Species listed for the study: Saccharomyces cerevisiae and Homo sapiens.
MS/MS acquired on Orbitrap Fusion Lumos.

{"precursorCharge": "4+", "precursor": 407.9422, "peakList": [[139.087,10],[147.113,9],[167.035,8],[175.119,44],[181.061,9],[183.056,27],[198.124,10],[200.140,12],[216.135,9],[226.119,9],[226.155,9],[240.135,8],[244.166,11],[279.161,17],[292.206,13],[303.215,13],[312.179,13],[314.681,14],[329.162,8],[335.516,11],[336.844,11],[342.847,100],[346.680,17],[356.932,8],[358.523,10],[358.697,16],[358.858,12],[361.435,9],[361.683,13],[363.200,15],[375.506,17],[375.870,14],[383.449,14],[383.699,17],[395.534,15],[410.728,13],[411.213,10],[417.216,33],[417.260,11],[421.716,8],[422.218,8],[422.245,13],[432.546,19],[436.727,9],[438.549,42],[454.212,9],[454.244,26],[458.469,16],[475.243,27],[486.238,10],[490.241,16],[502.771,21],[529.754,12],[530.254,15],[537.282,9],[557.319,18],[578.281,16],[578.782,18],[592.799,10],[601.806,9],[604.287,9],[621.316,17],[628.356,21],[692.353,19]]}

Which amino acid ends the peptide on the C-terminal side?
R, arginine.

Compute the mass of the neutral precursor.
1627.740 Da, found by subtracting 1.00728 from the m/z and multiplying the difference by 4.

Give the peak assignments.
175.12 y1, 200.14 b2, 303.22 y2, 314.68 y6-CH4SO 2+, 335.52 y9 3+, 346.68 y6 2+, 383.45 prec-H3PO4 4+, 383.70 prec-H3PO4 4+ iso1, 410.73 y7 2+, 417.26 y3, 422.25 y8-CH4SO 2+, 454.24 y8 2+, 502.77 y9 2+, 537.28 y10-H3PO4 2+, 557.32 y5-CH4SO, 601.81 y11-H3PO4 2+, 604.29 y5-NH3, 621.32 y5, 628.36 y6-CH4SO, 692.35 y6

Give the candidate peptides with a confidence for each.
AKEES(ph)PSKAGM(ox)NKR
Estimated confidence: almost certain, 99%
Other candidates: -